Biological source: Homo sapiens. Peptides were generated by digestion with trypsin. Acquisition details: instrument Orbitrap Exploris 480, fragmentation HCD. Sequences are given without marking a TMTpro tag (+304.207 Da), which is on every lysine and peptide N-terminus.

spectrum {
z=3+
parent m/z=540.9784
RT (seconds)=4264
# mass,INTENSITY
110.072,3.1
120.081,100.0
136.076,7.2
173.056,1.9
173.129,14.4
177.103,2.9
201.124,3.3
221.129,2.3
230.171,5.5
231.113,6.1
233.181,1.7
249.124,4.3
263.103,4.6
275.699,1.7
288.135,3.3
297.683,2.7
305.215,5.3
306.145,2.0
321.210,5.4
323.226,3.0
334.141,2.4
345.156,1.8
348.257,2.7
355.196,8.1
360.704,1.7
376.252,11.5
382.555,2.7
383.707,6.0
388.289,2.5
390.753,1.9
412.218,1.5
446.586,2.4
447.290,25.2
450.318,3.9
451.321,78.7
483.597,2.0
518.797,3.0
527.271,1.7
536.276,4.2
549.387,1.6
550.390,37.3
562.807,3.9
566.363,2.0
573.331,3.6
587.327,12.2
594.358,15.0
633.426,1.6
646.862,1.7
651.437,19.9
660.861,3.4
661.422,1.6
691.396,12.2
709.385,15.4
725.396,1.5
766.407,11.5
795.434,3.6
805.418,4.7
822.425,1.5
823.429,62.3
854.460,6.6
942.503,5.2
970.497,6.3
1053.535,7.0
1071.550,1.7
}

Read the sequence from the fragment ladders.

Precursor m/z = 540.9784, charge = 3+, neutral mass = 1619.913 Da.

Take water plus a proton (19.018) as the start and read the y series from the C-terminus:
y1 451.321: +432.303 = K(+304.21)
y2 550.390: +99.069 = V
y3 651.437: +101.047 = T
From the last y ion up to MH+: 969.48 = unidentified residues

b ladder, read from the N-terminal end, beginning with a proton (1.007):
b1 376.252: +375.245 = A with the terminal +304.21
b2 447.290: +71.038 = A
b3 594.358: +147.068 = F
b4 709.385: +115.027 = D
b5 766.407: +57.022 = G
b6 823.429: +57.022 = G
b7 970.497: +147.068 = F
b8 1071.550: +101.053 = T
Last b ion to MH+ minus water: 531.36 = maybe K(+304.21) + V; order not shown

The spectrum is assigned to AAFDGGFTVK, calculated mass 1619.917 Da.

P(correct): 0.99
Identified fragments: immonium F at 120.081, int(DG) at 173.056, int(TV-CO) at 173.129, int(TV) at 201.124, int(FT-CO) at 221.129, int(FT-H2O) at 231.113, int(FT) at 249.124, int(FD) at 263.103, y2 2+ at 275.699, int(GFT-H2O) at 288.135, tag ion at 305.215, int(GFT) at 306.145, int(AFD) at 334.141, a1 at 348.257, b1 at 376.252, y4-H2O 2+ at 390.753, b2 at 447.290, y1 at 451.321, y2 at 550.390, a3 at 566.363, b3 at 594.358, y3-H2O at 633.426, y3 at 651.437, b4 at 709.385, b5 at 766.407, a6 at 795.434, b6-H2O at 805.418, b6 at 823.429, a7 at 942.503, b7 at 970.497, b8-H2O at 1053.535, b8 at 1071.550